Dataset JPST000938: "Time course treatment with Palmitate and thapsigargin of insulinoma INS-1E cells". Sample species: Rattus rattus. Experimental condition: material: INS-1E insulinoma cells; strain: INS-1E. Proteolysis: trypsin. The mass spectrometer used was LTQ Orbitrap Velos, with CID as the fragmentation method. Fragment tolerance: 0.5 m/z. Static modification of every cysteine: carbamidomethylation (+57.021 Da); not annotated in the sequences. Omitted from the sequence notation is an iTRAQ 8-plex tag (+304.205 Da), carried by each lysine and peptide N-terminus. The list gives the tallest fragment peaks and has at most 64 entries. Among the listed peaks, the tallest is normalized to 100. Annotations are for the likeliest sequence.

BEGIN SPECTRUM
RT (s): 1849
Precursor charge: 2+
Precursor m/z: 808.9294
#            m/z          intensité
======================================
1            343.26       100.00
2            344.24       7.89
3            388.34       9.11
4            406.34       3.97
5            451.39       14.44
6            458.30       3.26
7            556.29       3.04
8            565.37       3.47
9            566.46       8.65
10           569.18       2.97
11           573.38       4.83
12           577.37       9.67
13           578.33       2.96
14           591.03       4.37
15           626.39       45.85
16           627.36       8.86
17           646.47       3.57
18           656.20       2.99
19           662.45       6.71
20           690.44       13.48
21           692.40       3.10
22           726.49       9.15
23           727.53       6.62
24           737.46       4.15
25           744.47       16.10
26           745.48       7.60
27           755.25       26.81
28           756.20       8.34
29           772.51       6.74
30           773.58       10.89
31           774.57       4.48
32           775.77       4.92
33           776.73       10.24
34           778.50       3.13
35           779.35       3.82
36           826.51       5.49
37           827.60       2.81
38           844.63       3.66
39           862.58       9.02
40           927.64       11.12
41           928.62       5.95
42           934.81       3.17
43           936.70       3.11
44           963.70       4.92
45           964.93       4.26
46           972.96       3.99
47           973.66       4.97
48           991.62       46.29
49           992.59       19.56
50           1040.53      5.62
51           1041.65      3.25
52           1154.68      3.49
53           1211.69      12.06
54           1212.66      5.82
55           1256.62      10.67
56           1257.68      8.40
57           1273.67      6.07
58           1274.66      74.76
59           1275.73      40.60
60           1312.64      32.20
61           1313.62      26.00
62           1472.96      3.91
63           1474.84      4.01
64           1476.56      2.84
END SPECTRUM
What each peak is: 343.26 [y3 +PAR]; 458.30 [y4 +D]; 626.39 [y6 +PA]; 755.25 [y7 +E]; 826.51 [y8 +A]; 927.64 [y9 +T]; 1040.53 [y10 +L]; 1154.68 [y11 +N]; 1211.69 [y12 +G]; 406.34 [b1 +T]; 577.37 [b3 +GN]; 690.44 [b4 +L]; 862.58 [b6 +TA]; 991.62 [b7 +E]; 1274.66 [b10 +PAD]; 737.46 [y7-H2O]; 773.58 [b5-H2O]; 844.63 [b6-H2O]; 973.66 [b7-H2O]; 1256.62 [b10-H2O]; 662.45 [a4]; 578.33 [b3+i]; 627.36 [y6+i]; 756.20 [y7+i]; 827.60 [y8+i]; 928.62 [y9+i]; 992.59 [b7+i]; 1041.65 [y10+i]; 1212.66 [y12+i]; 1275.73 [b10+i]
Proposed peptide: TGNLTAEPADPAR, probability 0.99
Modified residues: only the fixed ones; Chemical formula: C61[13C]7H113N20[15N]O24; Calculated mass: 1615.8473 Da; Bond coverage: 9 of 12; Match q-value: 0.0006